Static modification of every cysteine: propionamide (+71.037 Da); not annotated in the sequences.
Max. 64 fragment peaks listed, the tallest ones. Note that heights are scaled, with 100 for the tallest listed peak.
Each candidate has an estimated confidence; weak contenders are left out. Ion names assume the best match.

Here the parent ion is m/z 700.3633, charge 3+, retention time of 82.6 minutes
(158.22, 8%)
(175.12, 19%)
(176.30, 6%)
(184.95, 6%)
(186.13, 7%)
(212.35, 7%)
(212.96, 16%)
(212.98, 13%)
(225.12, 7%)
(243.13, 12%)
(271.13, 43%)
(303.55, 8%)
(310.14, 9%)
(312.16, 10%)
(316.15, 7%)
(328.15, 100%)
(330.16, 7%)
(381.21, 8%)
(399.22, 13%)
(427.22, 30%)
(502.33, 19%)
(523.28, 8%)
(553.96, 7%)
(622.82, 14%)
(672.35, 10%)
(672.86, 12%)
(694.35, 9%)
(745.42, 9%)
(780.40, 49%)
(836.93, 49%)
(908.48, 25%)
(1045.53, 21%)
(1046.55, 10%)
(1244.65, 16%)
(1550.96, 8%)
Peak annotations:
175.12,y1
502.33,y4
745.42,y6
908.48,y7
1045.53,y8
523.28,y8^2
1244.65,y10
622.82,y10^2
672.35,y11^2
780.40,y13^2
836.93,y14^2
271.13,b2
328.15,b3
427.22,b4
310.14,b3-H2O
243.13,a2
399.22,a4
694.35,precursor-H2O^3
312.16,internal-LSE-H2O
316.15,internal-SEV
330.16,internal-LSE
672.86,y11^2+i
Peptide matches: {"(+27.99)-LEGVLSEVAQHYQDTLIR": "85%"}
Chemical formula: C92H147N25O31 | Calculated monoisotopic mass: 2098.0695 Da | Precursor error: -0.7 ppm | Intensity explained: 82% | Bond coverage: 11 of 17 | Species: Bos taurus | Neutral mass: 2098.068 Da | Residues the ladder does not order: L1-E2, S6-E7, A9-Q10, Q13-D14, T15-I17

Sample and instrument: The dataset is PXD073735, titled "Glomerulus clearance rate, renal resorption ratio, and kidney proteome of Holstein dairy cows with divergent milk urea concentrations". Sample species: Bos taurus. Recorded for this sample: strain: German Holstein; material: kidney cortex and medulla; medium: total mixed ration, 15% crude protein. Protease: trypsin. Instrument used: Q Exactive HF.